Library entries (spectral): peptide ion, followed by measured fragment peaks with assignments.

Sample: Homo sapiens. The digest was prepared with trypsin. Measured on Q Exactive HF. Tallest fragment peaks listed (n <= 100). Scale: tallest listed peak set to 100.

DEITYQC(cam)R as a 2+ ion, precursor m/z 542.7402
84.045 / 24 = Imm-E-H2O; 84.081 / 33; 86.097 / 100 = Imm-L/I; 88.039 / 26 = a1; 101.071 / 38 = Imm-Q; 102.055 / 21 = Imm-E; 105.066 / 19; 110.071 / 37;
112.087 / 5 = Imm-R-NH3; 115.087 / 6; 116.070 / 5; 120.081 / 48; 128.107 / 6; 129.102 / 57; 130.065 / 5; 130.086 / 7;
136.076 / 33 = Imm-Y; 145.061 / 16; 147.113 / 28; 148.060 / 26; 155.117 / 9; 157.108 / 10 = y1-H2O; 169.133 / 26; 173.128 / 19;
175.119 / 9 = y1; 178.053 / 19; 183.113 / 28; 199.071 / 6; 200.139 / 78; 201.123 / 32; 209.104 / 6; 211.155 / 10;
215.138 / 8; 217.081 / 49 = a2; 218.149 / 6; 228.134 / 20; 239.151 / 20; 242.184 / 6; 245.076 / 58 = b2; 248.071 / 7;
249.108 / 35; 249.160 / 19; 259.665 / 5; 294.148 / 6; 296.195 / 6; 335.148 / 6 = y2; 348.186 / 8; 363.190 / 6;
372.194 / 21; 404.194 / 10; 414.208 / 6; 425.228 / 28; 442.255 / 44; 457.194 / 17; 459.216 / 9 = b4; 463.208 / 10 = y3;
477.228 / 10; 485.727 / 7; 524.779 / 18; 526.279 / 69; 590.311 / 9; 599.287 / 7; 606.322 / 20; 610.392 / 10;
616.269 / 9; 626.271 / 33 = y4; 643.302 / 8; 670.315 / 6; 727.316 / 70 = y5; 742.280 / 20; 760.332 / 7; 784.388 / 17;
807.377 / 6; 836.490 / 6; 840.405 / 10 = y6; 857.310 / 62; 888.383 / 27; 889.373 / 9; 980.366 / 6
Est. probability: 0.99

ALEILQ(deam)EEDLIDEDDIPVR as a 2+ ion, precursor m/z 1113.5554
157.133 / 20 = a2; 175.119 / 14 = y1; 185.128 / 34 = b2; 197.128 / 5 = internal-PV; 199.181 / 3 = internal-IL-CO; 212.103 / 3; 215.139 / 6 = internal-LE-CO; 227.175 / 5 = internal-IL;
243.133 / 15 = internal-LE; 259.092 / 3 = internal-Q(deam)E; 298.211 / 4; 314.170 / 65 = b3; 338.208 / 4 = internal-LEI-H2O; 353.229 / 3 = y3-H2O; 354.212 / 6 = y3-NH3; 356.217 / 11 = internal-LEI;
371.240 / 100 = y3; 372.177 / 4 = internal-LQ(deam)E; 382.234 / 6; 399.260 / 12 = a4; 409.238 / 4; 425.202 / 3; 427.255 / 43 = b4; 437.213 / 3;
443.213 / 5; 484.324 / 41 = y4; 485.259 / 3 = internal-EILQ(deam); 495.316 / 6; 511.276 / 3; 512.345 / 8 = a5; 528.300 / 2; 538.287 / 4;
540.339 / 14 = b5; 551.257 / 6; 556.297 / 12; 572.258 / 3; 598.235 / 3; 599.350 / 16 = y5; 600.370 / 3; 616.246 / 6;
641.388 / 3 = a6; 664.345 / 4; 669.381 / 11 = b6; 685.342 / 7; 711.322 / 3; 714.377 / 14 = y6; 729.332 / 7; 758.416 / 3;
779.367 / 4 = y13^2; 780.400 / 3; 798.426 / 9 = b7; 800.372 / 3; 814.388 / 4; 825.410 / 3 = y7-H2O; 842.420 / 4; 843.419 / 25 = y7;
845.442 / 3; 878.430 / 4; 913.455 / 4; 927.471 / 5 = b8; 929.425 / 3; 932.476 / 6; 952.032 / 2; 953.463 / 2;
958.446 / 71 = y8; 992.520 / 2; 1008.531 / 3; 1024.476 / 3 = b9-H2O; 1026.539 / 3; 1042.496 / 18 = b9; 1045.567 / 5; 1059.535 / 5;
1071.531 / 43 = y9; 1084.553 / 3; 1155.579 / 9 = b10; 1172.614 / 3; 1184.615 / 26 = y10; 1201.677 / 5; 1202.694 / 5; 1251.660 / 3;
1268.667 / 2 = b11; 1299.641 / 34 = y11; 1332.706 / 3; 1410.675 / 6 = y12-H2O; 1428.680 / 32 = y12; 1438.718 / 3; 1539.717 / 8 = y13-H2O; 1541.741 / 2;
1557.729 / 37 = y13; 1650.763 / 3; 1668.765 / 13 = y14-H2O; 1685.788 / 3; 1686.769 / 42 = y14; 1763.844 / 2; 1781.840 / 3 = y15-H2O; 1798.891 / 3;
1799.861 / 30 = y15; 1801.829 / 10; 1912.946 / 5 = y16; 1913.921 / 4
Est. probability: 0.99